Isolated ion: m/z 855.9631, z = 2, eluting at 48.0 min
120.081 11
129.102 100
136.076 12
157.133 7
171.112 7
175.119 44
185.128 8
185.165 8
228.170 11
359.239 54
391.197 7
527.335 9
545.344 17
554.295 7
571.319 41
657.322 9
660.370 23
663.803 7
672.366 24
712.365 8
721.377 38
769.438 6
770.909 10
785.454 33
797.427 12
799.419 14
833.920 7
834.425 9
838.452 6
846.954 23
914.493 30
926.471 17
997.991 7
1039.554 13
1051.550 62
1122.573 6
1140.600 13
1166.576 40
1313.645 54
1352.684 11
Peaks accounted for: 175.119 is y(1), 359.239 is y(3), 571.319 is y(5), 672.366 is y(6), 785.454 is y(7), 914.493 is y(8), 1051.550 is y(9), 1166.576 is y(10), 1313.645 is y(11), 657.322 is y(11)^2+, 721.377 is y(12)^2+, 770.909 is y(13)^2+, 799.419 is y(14)^2+, 171.112 is b(2), 545.344 is b(5), 660.370 is b(6), 797.427 is b(7), 926.471 is b(8), 1039.554 is b(9), 1140.600 is b(10), 1352.684 is b(12), 712.365 is b(13)^2+, 554.295 is y(5)-17, 527.335 is b(5)-18, 769.438 is a(7), 846.954 is prec-18^2+, 157.133 is AL-28 internal, 185.128 is AL internal, 228.170 is VK internal, 391.197 is KFD internal, 120.081 is F immonium
Leading candidate: LGVKFDHELTPDALR 99%
Modified residues: none
Precursor mass error: +0.9 ppm
Share of listed intensity explained: 80%
Precursor neutral mass: 1709.912 Da
Residues the ladder does not order: P11-D12

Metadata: Origin (species): Moorella thermoacetica ATCC 39073. The sample: strain: ATCC 39073; material: spores; treatment: sporulation at 55 °C; medium: meat liver agar; extract: total spore protein extract. Digest: trypsin. Run on Exactive Plus, fragmented with HCD.